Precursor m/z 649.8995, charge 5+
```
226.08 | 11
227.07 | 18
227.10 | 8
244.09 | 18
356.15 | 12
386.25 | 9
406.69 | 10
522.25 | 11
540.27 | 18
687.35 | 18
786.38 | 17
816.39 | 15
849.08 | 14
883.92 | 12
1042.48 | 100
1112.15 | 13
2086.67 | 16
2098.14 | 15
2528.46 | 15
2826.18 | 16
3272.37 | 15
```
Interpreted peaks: 540.27 y4+ | 687.35 y5+ +F | 816.39 y6+ +E | 1042.48 y8+ +PE | 849.08 y21+++ | 227.10 int. PE | 244.09 int. DQ | 356.15 int. PEE
Best match: VADQDGDSM(ox)ATREELTAFLHPEEFPHMR [0.60]; none of these [0.40]
Neutral mass: 3244.461 Da

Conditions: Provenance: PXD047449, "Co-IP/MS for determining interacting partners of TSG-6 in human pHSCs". The biological source of the sample is Homo sapiens. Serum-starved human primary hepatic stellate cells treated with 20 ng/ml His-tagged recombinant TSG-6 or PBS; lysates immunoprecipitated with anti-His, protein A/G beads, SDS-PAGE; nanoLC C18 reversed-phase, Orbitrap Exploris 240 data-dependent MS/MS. The sample: material: primary hepatic stellate cells; treatment: vehicle (PBS); time: 1 h; extract: anti-His tag co-immunoprecipitation. The digest was prepared with trypsin. The experiment used HCD for fragmentation.